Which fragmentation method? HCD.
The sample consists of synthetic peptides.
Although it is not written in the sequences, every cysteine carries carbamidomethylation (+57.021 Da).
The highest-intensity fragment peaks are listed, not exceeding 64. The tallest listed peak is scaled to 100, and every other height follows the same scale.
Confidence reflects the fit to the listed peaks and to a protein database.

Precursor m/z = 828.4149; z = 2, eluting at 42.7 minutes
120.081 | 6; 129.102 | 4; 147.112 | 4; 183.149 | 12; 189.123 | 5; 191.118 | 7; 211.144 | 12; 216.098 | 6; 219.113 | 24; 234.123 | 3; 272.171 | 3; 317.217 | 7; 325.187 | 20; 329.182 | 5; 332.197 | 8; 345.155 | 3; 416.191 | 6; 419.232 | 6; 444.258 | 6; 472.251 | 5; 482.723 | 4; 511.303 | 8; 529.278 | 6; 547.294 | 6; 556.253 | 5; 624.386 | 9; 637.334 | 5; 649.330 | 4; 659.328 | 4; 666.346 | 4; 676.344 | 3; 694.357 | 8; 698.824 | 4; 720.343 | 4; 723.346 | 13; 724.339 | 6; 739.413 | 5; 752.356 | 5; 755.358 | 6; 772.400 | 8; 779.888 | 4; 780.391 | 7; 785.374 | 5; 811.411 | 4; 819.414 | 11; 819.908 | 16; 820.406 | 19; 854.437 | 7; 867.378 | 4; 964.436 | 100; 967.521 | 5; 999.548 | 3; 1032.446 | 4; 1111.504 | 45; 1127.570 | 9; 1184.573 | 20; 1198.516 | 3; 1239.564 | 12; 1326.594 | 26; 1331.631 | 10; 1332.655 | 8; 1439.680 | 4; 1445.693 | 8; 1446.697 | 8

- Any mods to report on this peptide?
  No, none to report.

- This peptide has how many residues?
  It contains 15 residues.

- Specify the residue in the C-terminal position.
  That is lysine (K).

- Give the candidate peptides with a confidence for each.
  1) PLNFGCLDDIGHGIK (confidence 99%)

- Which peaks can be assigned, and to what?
  120.081 -> imm(F) | 129.102 -> y(1)-H2O | 147.112 -> y(1) | 183.149 -> a(2) | 211.144 -> b(2) | 317.217 -> y(3) | 325.187 -> b(3) | 444.258 -> a(4) | 472.251 -> b(4) | 511.303 -> y(5) | 529.278 -> b(5) | 624.386 -> y(6) | 698.824 -> b(13)²⁺ | 723.346 -> y(13)²⁺ | 739.413 -> y(7) | 755.358 -> b(14)²⁺ | 779.888 -> y(14)²⁺ | 780.391 -> y(14)²⁺ isotope | 785.374 -> b(7)-NH3 | 819.414 -> prec-H2O²⁺ | 819.908 -> prec-NH3²⁺ | 820.406 -> prec-NH3²⁺ isotope | 854.437 -> y(8) | 967.521 -> y(9) | 1032.446 -> b(9) | 1127.570 -> y(10) | 1184.573 -> y(11) | 1331.631 -> y(12) | 1445.693 -> y(13) | 1446.697 -> y(13) isotope

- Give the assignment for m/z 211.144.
  The ion b(2) accounts for m/z 211.144: the first 2 residues (PL), charge 1+.